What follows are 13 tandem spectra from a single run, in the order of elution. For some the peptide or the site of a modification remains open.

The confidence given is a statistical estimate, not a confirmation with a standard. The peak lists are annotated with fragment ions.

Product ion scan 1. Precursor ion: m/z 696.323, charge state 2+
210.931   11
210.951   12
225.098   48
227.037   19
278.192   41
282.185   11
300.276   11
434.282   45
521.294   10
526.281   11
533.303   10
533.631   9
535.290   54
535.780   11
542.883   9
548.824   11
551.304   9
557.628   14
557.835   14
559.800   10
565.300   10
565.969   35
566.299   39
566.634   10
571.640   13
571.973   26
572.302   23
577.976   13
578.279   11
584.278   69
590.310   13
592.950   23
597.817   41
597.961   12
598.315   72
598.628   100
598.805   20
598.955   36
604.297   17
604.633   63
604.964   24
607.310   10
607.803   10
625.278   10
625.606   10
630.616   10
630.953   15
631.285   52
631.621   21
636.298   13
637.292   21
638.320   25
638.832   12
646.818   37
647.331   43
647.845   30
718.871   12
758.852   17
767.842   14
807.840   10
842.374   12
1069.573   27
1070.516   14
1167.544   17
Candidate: unassigned

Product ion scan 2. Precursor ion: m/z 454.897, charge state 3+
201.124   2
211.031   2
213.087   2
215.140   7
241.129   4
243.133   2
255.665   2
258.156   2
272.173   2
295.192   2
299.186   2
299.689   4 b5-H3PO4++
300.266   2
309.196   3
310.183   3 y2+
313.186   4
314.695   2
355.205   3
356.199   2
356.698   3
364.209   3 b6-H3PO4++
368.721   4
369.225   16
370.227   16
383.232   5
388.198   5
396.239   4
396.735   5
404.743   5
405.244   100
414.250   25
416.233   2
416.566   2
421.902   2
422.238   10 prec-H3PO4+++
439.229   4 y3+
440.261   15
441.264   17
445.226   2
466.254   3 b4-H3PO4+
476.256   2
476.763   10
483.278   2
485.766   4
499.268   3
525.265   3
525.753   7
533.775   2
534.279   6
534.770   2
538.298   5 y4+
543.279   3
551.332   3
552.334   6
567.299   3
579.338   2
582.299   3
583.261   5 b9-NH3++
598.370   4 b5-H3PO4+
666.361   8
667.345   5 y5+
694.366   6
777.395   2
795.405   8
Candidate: R(+6.02)SFS(+79.97)K(+4.03)EVEER(+6.02), probability 65%; or R(+6.02)S(+79.97)FSK(+4.03)EVEER(+6.02), probability 15%

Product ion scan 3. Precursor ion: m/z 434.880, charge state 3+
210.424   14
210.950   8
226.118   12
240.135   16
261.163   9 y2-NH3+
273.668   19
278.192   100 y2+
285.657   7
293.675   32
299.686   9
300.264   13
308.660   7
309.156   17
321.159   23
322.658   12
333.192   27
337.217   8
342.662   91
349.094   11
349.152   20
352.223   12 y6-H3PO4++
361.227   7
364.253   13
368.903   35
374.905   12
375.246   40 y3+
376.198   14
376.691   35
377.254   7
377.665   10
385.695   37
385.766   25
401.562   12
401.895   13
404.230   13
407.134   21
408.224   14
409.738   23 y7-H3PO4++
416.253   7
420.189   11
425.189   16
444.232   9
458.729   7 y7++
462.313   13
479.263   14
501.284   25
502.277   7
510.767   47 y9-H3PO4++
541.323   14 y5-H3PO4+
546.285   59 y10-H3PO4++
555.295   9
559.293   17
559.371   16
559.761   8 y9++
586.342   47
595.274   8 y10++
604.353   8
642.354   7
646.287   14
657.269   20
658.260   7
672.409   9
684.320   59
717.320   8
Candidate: LASDDR(+6.02)PS(+79.97)PPR(+6.02), probability 99%
Molecular formula: C38[13C]12H84N17O21P
Protein: RNA-binding protein 10 (RBM10, P98175)
Position in protein: 716-726
Protein's organism: Homo sapiens

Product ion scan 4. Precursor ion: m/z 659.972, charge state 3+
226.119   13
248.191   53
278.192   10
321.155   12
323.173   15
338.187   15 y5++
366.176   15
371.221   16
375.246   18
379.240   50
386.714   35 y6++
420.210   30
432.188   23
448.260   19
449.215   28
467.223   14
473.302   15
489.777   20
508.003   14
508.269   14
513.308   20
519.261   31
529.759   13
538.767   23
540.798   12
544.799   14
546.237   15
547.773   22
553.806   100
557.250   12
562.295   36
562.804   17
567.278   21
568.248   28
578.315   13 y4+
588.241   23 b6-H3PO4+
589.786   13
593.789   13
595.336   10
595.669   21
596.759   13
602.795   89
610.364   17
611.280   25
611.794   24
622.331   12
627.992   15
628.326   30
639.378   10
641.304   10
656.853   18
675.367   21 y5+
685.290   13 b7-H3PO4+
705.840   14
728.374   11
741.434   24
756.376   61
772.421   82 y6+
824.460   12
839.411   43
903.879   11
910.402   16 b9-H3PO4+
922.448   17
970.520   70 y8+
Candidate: YS(+79.97)PSNGPPQPTPPPHYR(+6.02), probability 30%; or YSPS(+79.97)NGPPQPTPPPHYR(+6.02), probability 15%

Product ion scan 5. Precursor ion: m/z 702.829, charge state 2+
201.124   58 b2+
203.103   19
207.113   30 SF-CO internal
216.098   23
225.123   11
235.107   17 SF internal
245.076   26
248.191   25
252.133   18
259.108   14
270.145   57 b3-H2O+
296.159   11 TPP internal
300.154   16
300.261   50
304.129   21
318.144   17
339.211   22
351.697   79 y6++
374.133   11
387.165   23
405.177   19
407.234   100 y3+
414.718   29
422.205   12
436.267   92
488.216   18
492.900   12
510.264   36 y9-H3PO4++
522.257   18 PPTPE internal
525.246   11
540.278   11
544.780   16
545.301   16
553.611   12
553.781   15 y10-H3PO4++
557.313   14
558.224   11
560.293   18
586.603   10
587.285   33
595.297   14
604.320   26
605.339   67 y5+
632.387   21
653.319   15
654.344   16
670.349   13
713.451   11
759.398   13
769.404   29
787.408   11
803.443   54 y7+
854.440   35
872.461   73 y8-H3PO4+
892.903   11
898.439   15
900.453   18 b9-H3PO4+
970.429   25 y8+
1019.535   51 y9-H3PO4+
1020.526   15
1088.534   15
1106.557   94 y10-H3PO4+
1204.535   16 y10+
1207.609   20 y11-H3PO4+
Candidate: VTSFS(+79.97)TPPTPER(+6.02), probability 85%; or VTSFST(+79.97)PPTPER(+6.02), probability 15%
Molecular formula: C52[13C]6H92N15O23P
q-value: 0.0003
Protein: Uncharacterized protein KIAA0930 (KIAA0930, Q6ICG6)
Position in protein: 285-296
Protein's organism: Homo sapiens

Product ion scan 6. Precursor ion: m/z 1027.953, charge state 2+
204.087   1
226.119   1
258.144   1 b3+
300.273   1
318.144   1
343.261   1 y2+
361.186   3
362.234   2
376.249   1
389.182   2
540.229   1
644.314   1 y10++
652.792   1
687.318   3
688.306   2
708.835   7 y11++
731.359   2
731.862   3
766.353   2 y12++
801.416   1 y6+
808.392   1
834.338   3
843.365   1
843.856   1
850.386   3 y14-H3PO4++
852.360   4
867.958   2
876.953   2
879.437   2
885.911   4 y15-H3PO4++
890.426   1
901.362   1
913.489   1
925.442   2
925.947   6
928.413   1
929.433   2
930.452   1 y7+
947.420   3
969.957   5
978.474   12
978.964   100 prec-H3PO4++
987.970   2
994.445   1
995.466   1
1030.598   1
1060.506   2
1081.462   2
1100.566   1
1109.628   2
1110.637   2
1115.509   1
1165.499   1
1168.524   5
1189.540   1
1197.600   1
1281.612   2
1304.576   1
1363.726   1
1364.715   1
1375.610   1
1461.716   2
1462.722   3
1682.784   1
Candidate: SVAVS(+79.97)DEEEVEEEAER(+6.02)R(+6.02), probability 80%

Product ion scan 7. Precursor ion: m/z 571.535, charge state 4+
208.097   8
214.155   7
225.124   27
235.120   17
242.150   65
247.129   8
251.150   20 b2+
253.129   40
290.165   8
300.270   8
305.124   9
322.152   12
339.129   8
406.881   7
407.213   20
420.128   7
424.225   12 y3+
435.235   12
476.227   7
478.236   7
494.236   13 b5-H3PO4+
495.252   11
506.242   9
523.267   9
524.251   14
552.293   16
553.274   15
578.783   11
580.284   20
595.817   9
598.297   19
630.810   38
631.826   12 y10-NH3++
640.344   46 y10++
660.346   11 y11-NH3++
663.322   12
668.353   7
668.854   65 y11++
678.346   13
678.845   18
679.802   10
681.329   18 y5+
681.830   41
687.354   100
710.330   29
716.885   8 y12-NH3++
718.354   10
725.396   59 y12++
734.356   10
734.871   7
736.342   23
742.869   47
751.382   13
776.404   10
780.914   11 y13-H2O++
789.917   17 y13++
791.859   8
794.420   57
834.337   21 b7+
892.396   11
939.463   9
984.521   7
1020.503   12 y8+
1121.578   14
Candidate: LHS(+79.97)SSLELGPR(+6.02)PLEQENER(+6.02), probability 45%; or LHSS(+79.97)SLELGPR(+6.02)PLEQENER(+6.02), probability 30%; or LHSSS(+79.97)LELGPR(+6.02)PLEQENER(+6.02), probability 25%
Protein: Cerebellar degeneration-related protein 2-like (CDR2L, Q86X02)
Position in protein: 176-194
Protein's organism: Homo sapiens

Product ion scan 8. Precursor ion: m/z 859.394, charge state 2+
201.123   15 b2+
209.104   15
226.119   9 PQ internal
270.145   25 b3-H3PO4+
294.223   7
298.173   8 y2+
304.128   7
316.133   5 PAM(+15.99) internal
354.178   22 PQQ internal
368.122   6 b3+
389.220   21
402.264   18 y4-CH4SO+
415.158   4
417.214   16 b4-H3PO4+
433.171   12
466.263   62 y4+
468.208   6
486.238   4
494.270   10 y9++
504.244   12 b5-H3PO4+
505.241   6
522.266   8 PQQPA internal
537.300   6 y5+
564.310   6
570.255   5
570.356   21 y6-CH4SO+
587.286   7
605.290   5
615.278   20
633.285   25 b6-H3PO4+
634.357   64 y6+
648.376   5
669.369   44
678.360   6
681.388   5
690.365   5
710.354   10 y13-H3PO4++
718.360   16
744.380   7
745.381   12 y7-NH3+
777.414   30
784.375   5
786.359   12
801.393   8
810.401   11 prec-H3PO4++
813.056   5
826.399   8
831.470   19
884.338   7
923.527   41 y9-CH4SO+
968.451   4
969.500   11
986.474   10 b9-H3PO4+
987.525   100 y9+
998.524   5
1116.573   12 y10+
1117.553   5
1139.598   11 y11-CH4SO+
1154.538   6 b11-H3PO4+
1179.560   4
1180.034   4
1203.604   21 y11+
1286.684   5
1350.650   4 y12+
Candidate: SLS(+79.97)FSEPQQPAPAM(+15.99)K(+4.03), probability 95%
Molecular formula: C71H109[2H]4N18O27PS
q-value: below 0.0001
Protein: Zinc finger protein 395 (ZNF395, Q9H8N7)
Position in protein: 447-461
Protein's organism: Homo sapiens

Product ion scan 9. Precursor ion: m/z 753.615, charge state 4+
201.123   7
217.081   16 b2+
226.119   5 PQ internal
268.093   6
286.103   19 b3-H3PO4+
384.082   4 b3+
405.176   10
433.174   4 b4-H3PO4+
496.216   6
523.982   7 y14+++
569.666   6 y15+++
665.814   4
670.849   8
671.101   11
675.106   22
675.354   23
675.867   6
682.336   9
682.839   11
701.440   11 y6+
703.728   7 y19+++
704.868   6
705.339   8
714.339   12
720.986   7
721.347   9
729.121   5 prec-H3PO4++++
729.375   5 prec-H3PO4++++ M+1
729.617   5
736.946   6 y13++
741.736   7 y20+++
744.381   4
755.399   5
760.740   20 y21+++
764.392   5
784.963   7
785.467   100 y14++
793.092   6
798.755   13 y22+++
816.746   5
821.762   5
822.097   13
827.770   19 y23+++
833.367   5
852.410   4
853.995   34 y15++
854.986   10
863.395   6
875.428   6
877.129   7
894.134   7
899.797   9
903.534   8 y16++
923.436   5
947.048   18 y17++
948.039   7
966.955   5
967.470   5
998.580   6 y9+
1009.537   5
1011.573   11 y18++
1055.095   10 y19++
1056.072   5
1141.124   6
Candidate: SES(+79.97)FSNGNSESVHPALQR(+6.02)PAEPQVPVR(+6.02), probability 85%; or SESFS(+79.97)NGNSESVHPALQR(+6.02)PAEPQVPVR(+6.02), probability 5%; or S(+79.97)ESFSNGNSESVHPALQR(+6.02)PAEPQVPVR(+6.02), probability 5%
Molecular formula: C112[13C]12H196N39O46P
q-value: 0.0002
Protein: Mitogen-activated protein kinase kinase kinase kinase 4 (MAP4K4, O95819)
Position in protein: 600-626
Protein's organism: Homo sapiens

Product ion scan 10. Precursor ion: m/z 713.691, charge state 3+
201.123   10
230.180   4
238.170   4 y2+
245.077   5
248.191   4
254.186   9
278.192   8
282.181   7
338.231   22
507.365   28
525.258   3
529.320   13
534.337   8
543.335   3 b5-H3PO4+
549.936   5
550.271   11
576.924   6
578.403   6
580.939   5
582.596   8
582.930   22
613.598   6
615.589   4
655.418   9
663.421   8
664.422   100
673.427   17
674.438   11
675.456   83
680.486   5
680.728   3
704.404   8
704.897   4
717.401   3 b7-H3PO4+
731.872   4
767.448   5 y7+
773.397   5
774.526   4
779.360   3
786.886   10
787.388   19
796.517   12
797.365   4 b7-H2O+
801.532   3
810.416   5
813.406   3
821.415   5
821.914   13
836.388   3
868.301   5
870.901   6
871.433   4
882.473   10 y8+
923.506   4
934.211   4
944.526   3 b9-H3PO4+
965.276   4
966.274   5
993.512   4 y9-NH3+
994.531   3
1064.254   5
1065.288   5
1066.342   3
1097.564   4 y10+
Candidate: R(+6.02)T(+79.97)PSLSSLNSQDSSIEISK(+4.03), probability 25%; or R(+6.02)TPS(+79.97)LSSLNSQDSSIEISK(+4.03), probability 25%; or R(+6.02)TPSLSS(+79.97)LNSQDSSIEISK(+4.03), probability 20%; or R(+6.02)TPSLS(+79.97)SLNSQDSSIEISK(+4.03), probability 15%
Protein: Kinase D-interacting substrate of 220 kDa (KIDINS220, Q9ULH0)
Position in protein: 1356-1374
Protein's organism: Homo sapiens

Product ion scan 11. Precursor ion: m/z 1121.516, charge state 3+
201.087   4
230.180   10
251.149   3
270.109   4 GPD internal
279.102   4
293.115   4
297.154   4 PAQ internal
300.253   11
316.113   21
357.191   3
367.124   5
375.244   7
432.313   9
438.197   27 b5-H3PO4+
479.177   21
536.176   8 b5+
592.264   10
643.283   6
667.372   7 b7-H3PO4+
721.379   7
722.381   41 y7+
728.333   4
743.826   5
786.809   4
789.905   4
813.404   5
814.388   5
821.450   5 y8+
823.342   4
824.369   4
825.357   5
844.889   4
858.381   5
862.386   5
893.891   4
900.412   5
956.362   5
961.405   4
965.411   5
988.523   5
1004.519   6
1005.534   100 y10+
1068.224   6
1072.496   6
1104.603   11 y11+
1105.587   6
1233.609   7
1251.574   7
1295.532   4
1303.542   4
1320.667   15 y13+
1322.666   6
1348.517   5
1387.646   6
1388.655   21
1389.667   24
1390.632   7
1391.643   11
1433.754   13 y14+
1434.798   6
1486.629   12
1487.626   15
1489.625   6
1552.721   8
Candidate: VS(+79.97)GPDPK(+4.03)PGSNC(+57.02)S(+79.97)PAQSVLSEVPSVPTNGMAK(+4.03), probability 70%; or VS(+79.97)GPDPK(+4.03)PGSNC(+57.02)SPAQS(+79.97)VLSEVPSVPTNGMAK(+4.03), probability 10%; or VS(+79.97)GPDPK(+4.03)PGS(+79.97)NC(+57.02)SPAQSVLSEVPSVPTNGMAK(+4.03), probability 10%
Protein: Ubiquitin-like modifier-activating enzyme 1 (UBA1, P22314)
Position in protein: 12-43
Protein's organism: Homo sapiens

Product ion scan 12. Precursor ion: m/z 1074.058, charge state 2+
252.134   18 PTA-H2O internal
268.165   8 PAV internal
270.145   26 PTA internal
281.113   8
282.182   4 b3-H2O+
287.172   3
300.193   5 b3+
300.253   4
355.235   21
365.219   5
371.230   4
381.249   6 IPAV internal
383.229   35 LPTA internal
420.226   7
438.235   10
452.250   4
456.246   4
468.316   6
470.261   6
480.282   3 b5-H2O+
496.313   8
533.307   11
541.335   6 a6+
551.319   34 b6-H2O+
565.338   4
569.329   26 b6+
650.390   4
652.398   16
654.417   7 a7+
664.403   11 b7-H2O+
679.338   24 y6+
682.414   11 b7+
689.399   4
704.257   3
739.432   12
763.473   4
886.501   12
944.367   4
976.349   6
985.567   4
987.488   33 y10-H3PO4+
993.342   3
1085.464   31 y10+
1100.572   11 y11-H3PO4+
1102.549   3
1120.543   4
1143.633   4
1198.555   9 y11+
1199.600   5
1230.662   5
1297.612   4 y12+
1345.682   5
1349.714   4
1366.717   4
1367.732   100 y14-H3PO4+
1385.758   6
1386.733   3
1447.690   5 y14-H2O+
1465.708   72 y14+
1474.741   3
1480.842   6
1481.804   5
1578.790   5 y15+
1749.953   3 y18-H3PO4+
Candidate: SVLPTAIPAVLPAAS(+79.97)PC(+57.02)SSPK(+4.03), probability 90%
Molecular formula: C92H152[2H]4N23O31PS
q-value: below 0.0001
Protein: Serine/threonine-protein kinase D3 (PRKD3, O94806)
Position in protein: 13-33
Protein's organism: Homo sapiens

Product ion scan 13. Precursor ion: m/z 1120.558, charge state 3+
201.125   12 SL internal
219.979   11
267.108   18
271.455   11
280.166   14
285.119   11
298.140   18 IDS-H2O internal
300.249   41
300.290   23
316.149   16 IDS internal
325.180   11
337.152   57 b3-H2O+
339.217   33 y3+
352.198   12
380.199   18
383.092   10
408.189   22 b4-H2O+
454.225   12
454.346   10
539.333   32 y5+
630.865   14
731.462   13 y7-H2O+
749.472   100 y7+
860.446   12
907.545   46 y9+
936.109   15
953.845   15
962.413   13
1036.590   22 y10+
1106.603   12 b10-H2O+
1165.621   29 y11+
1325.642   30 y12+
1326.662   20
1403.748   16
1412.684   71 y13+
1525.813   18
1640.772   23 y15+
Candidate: EPQAK(+4.03)PQLDLS(+79.97)IDSLDLSC(+57.02)EEGTPLSITSK(+4.03), probability 55%; or EPQAK(+4.03)PQLDLSIDS(+79.97)LDLSC(+57.02)EEGTPLSITSK(+4.03), probability 35%
Protein: Nuclear mitotic apparatus protein 1 (NUMA1, Q14980)
Position in protein: 1711-1740
Protein's organism: Homo sapiens

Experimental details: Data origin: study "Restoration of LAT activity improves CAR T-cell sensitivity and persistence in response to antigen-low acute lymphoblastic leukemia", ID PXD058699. Sample origin: Homo sapiens. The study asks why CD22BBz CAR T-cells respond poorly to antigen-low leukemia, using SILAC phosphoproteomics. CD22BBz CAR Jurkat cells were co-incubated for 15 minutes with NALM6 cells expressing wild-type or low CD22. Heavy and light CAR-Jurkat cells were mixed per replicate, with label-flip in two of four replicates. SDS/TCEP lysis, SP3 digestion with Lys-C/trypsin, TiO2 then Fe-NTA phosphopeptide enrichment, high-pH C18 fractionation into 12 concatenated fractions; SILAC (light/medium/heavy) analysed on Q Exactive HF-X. Conditions of this sample: strain: Jurkat (CD22BBz CAR clone) co-incubated with NALM6; material: cells; time: 15 min co-incubation; extract: phosphopeptides (TiO2 and Fe-NTA enrichment); fraction: high pH fraction 5. Protease for the digest: trypsin. Acquisition details: instrument Q Exactive HF-X, fragmentation HCD.